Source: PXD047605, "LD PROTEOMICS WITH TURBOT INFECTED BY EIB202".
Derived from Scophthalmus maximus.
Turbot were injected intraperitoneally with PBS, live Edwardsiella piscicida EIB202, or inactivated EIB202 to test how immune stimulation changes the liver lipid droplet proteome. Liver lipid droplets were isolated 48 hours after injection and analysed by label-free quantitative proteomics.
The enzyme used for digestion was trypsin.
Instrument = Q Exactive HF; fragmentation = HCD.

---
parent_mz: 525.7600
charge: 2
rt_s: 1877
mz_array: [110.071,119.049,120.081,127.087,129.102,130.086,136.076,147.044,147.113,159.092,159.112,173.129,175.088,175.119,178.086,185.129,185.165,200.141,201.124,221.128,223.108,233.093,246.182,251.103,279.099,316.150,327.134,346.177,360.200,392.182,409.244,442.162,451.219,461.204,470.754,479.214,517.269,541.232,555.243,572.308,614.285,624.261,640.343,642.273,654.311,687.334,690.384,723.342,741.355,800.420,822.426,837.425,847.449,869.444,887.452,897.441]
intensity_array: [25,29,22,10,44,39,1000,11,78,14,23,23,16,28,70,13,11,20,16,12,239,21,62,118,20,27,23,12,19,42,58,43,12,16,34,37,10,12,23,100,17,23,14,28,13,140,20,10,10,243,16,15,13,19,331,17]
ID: YSLDYYVK (confidence 0.99)
Formula: C51H71N9O15 | Calculated mass: 1049.5070 Da | Mass error: -1.4 ppm | Bonds covered: 7 of 7 | Measured neutral mass: 1049.505 Da | Stretches of unproven order: none
Ion assignments:
ion	m/z
y1-18	129.10
y1-17	130.09
immonium Y	136.08
y1	147.11
internal SL-28	173.13
internal SL	201.12
a2	223.11
b2-18	233.09
y2	246.18
b2	251.10
internal DY	279.10
internal SLD	316.15
internal YY	327.13
b3-18	346.18
internal LDY	392.18
y3	409.24
internal DYY	442.16
a4	451.22
b4-18	461.20
b4	479.21
internal DYYV	541.23
internal LDYY	555.24
y4	572.31
a5	614.29
b5-18	624.26
b5	642.27
y5	687.33
y6	800.42
y7-18	869.44
y7	887.45